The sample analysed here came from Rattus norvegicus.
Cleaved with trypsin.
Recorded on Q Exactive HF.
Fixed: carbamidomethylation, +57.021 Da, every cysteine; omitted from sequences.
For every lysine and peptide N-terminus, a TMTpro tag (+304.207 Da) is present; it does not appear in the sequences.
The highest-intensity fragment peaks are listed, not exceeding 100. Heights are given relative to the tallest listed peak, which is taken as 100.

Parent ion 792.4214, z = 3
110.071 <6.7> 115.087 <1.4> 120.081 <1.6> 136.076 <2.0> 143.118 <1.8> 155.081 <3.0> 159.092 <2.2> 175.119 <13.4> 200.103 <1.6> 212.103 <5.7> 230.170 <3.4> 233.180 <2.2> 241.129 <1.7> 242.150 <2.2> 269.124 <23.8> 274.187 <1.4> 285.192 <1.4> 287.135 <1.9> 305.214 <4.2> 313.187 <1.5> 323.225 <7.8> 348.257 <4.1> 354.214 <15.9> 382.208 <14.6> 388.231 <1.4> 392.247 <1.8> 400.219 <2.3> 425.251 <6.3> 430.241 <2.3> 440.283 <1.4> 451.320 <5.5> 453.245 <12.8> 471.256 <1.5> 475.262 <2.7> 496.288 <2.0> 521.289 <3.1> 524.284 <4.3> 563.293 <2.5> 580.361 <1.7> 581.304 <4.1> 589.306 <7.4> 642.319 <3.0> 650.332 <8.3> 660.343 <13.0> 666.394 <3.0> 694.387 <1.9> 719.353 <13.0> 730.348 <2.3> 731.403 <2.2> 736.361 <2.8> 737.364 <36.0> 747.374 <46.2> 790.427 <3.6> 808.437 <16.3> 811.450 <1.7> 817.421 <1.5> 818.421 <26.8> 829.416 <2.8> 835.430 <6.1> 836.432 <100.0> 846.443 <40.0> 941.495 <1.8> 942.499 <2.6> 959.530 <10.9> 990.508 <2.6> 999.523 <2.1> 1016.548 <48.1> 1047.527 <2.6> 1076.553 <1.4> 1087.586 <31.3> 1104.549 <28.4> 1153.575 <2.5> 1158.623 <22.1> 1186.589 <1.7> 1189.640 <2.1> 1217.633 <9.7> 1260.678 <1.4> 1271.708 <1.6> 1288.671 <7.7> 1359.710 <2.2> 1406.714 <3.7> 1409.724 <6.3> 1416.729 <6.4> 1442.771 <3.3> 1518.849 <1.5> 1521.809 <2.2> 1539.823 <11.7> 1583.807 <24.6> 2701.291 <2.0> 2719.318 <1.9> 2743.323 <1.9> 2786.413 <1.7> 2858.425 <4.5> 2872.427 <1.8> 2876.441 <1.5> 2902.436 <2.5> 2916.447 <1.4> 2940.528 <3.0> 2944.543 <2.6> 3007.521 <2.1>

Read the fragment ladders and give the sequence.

The precursor ion at m/z 792.4214 carries charge 3+, so its neutral mass is 2374.242 Da.

y series, read from the C-terminus, beginning at water plus a proton (19.018):
y1 175.119: +156.101 = R
y2 274.187: +99.068 = V
y3 388.231: +114.044 = N
y4 475.262: +87.031 = S
y5 589.306: +114.044 = N
y6 660.343: +71.037 = A
y7 747.374: +87.031 = S
y8 846.443: +99.069 = V
y9 959.530: +113.087 = L/I
y10 1016.548: +57.018 = G
y11 1087.586: +71.038 = A
y12 1158.623: +71.037 = A
y13 1271.708: +113.085 = L/I
y? 1442.771: +171.063 = possibly G + N (order not shown)
y? 1539.823: +97.052 = P
Final y -> MH+: 835.43 = a stretch that the mass alone does not identify

The b-ion series, read from the N-terminus, with a start of 1.007 (one proton):
b1 392.247: +391.240 = S with the terminal +304.21
b2 521.289: +129.042 = E
b3 650.332: +129.043 = E
b4 737.364: +87.032 = S
b5 836.432: +99.068 = V
b7 990.508: +154.076 = possibly G + P (order not shown)
b8 1047.527: +57.019 = G
b9 1104.549: +57.022 = G
b10 1217.633: +113.084 = L/I
b11 1288.671: +71.038 = A
b12 1359.710: +71.039 = A
b13 1416.729: +57.019 = G

From b 990.508, y 1442.771 and the neutral mass: 57.02 = G

SEESVPGGGLAAGLVSANSNVR is the matched peptide, and its calculated mass is 2374.241 Da. The ladders do not distinguish L from I.

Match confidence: very strong
Peak labels:
- 836.432: b5
- 1016.548: y10
- 747.374: y7
- 846.443: y8
- 737.364: b4
- 1087.586: y11
- 1104.549: b9
- 818.421: b5-H2O
- 269.124: internal-PGGG
- 1158.623: y12
- 808.437: a5
- 382.208: internal-PGGGL
- 175.119: y1
- 660.343: y6
- 719.353: b4-H2O
- 453.245: internal-PGGGLA
- 1539.823: y17
- 959.530: y9
- 1217.633: b10
- 650.332: b3
- 1288.671: b11
- 589.306: y5
- 1416.729: b13
- 212.103: internal-PGG
- 305.214: intact tag
- 1442.771: y16
- 521.289: b2
- 155.081: internal-PG
- 829.416: y8-NH3
- 475.262: y4
- 942.499: y9-NH3
- 990.508: b7
- 1047.527: b8
- 730.348: y7-NH3
- 1359.710: b12
- 242.150: internal-GLA
- 1521.809: y17-H2O
- 999.523: y10-NH3
- 1189.640: a10
- 392.247: b1
- 1271.708: y13
- 200.103: internal-AAG
- 313.187: internal-GLAA
- 274.187: y2
- 388.231: y3
- 1076.553: a9
- 1260.678: a11